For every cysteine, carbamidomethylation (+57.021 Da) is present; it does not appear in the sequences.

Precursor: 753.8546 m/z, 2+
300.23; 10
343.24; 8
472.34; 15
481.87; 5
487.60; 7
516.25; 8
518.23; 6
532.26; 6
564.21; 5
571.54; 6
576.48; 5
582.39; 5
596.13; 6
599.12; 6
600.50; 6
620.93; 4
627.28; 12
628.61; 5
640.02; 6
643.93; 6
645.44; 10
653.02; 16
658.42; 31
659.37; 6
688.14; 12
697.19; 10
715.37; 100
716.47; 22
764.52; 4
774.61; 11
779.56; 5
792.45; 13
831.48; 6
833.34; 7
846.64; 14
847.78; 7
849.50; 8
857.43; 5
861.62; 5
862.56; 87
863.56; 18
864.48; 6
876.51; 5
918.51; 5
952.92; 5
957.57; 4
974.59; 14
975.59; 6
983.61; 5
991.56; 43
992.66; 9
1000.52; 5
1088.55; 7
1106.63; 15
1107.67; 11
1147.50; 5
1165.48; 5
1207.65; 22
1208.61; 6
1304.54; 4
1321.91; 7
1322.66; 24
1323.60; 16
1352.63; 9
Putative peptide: LADTDEFGSVEGMK(+8) [very strong, 99%]
Matched intensity: 74%
Bond coverage: 11 of 13
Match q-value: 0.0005
Protein match: Methylcytosine dioxygenase TET1 (Tet1, Q3URK3)
Location: 1692-1705
Measured neutral mass: 1505.695 Da
Marked peaks:
343.24  y(3)+
472.34  y(4)+
571.54  y(5)+
658.42  y(6)+
715.37  y(7)+
862.56  y(8)+
991.56  y(9)+
1106.63  y(10)+
1207.65  y(11)+
1322.66  y(12)+
300.23  b(3)+
516.25  b(5)+
645.44  b(6)+
792.45  b(7)+
849.50  b(8)+
1352.63  b(13)+
974.59  y(9)-NH3+
1088.55  y(10)-H2O+
653.02  y(12)-H2O++
627.28  b(6)-H2O+
831.48  b(8)-H2O+
918.51  b(9)-H2O+
764.52  a(7)+
659.37  y(6)+ M+1
716.47  y(7)+ M+1
863.56  y(8)+ M+1
975.59  y(9)-NH3+ M+1
992.66  y(9)+ M+1
1107.67  y(10)+ M+1
1208.61  y(11)+ M+1
1323.60  y(12)+ M+1

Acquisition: Sample origin: Mus musculus. Conditions of this sample: material: embryonic stem cells; silac mix: empty vector IP (light) vs Tet1 FLAG IP (heavy). The peptides come from proteins digested with trypsin. Mass spectrometer LTQ Orbitrap Velos, fragmentation CID. Fragment masses are of low resolution, good to about 0.5 m/z.